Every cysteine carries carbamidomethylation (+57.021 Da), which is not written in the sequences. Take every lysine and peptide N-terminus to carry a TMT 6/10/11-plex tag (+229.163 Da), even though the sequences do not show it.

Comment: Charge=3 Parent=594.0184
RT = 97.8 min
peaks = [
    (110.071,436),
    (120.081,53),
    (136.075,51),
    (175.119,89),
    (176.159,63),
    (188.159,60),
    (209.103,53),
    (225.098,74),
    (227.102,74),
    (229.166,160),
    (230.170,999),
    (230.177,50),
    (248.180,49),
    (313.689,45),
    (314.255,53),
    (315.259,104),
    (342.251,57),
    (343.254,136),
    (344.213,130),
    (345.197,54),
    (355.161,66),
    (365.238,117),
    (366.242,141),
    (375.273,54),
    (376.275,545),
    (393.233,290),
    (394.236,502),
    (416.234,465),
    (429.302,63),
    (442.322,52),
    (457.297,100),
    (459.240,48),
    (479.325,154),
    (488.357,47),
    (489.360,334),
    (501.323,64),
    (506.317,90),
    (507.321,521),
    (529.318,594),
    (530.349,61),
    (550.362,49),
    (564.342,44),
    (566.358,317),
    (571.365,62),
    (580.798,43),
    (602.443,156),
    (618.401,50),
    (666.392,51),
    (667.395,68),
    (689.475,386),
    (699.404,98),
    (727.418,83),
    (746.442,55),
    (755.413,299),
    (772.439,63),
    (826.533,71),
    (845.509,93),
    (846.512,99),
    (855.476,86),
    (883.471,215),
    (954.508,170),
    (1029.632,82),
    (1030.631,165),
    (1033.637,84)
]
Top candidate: ADLPEQAHSIIK - 0.99
PTMs: only the fixed ones
Precursor mass error: +2.1 ppm
Explained intensity: 50%
Backbone bonds with an ion: 9 of 11
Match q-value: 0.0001
Order not shown by the fragments: A1-D2, P4-E5
Assigned peaks: 230.17 whole tag, 529.32 b3, 376.28 y1, 416.23 b2, 110.07 Imm-H, 689.48 y4, 489.36 y2, 755.41 b5, 883.47 b6, 954.51 b7, 602.44 y3, 855.48 a6, 727.42 a5, 826.53 y5, 355.16 int PEQ, 501.32 a3, 580.80 b9-H2O^2+

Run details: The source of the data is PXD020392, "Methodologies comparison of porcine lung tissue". Sample organism: Sus scrofa domesticus. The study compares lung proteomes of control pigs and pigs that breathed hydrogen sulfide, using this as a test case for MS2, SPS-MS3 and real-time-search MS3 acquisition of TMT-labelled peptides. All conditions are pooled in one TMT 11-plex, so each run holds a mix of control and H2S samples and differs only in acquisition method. Sample conditions: material: lung tissue; tmt mix: control and hydrogen sulfide inhalation lung samples; fraction: fraction 4. Enzyme used for proteolysis: trypsin. Data were collected with HCD fragmentation on Orbitrap Fusion Lumos.